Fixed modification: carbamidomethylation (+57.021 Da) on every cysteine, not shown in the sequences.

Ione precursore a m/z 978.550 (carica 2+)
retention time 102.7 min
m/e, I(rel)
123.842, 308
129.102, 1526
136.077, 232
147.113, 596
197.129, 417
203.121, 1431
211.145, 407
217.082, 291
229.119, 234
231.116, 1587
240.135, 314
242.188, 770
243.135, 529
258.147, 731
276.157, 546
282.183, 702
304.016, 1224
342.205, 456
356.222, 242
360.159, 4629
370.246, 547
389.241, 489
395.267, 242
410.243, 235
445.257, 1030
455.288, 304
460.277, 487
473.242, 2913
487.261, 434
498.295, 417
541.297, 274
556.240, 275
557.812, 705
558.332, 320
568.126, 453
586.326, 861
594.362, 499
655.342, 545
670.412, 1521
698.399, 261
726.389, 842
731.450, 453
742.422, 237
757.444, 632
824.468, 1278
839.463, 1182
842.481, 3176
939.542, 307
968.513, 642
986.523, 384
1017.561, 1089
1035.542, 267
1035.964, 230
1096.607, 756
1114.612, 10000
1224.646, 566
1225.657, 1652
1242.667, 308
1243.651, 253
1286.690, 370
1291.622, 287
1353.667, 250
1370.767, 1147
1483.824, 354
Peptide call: MVEILKQPPYSPLAIEK
Confidence: 99%
Molecular formula: C91H150N20O25S
Monoisotopic mass: 1955.0802 Da
Matched intensity: 77%
Cleavages seen: 13 of 16
Precursor neutral mass: 1955.085 Da
Residues the ladder does not order: M1-V2, P9-Y10, P12-L13
What each peak is: y10 (1114.612); b3 (360.159); b7 (842.481); b4 (473.242); y11-NH3 (1225.657); b2 (231.116); y1-H2O (129.102); y6 (670.412); a2 (203.121); b7-H2O (824.468); y12 (1370.767); y9 (1017.561); b5 (586.326); internal-LK (242.188); y10-H2O (1096.607); y2-H2O (258.147); y10++ (557.812); internal-PLA (282.183); y7 (757.444); y1 (147.113); internal-LKQ (370.246); y2 (276.157); internal-PPYSPL (655.342); internal-EI (243.135); y3 (389.241); y4 (460.277); internal-PL (211.145); b11 (1286.690); a5 (558.332); y11 (1242.667); b8 (939.542); internal-VEIL (455.288); internal-PLAI (395.267); y13++ (742.422); internal-VE (229.119); immonium Y (136.077)

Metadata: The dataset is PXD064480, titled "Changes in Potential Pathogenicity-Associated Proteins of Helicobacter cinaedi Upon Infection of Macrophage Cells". Species: Helicobacter cinaedi CCUG 18818 = ATCC BAA-847. Sample conditions: strain: ATCC BAA-847. enzyme=trypsin. MS instrument: Q Exactive HF.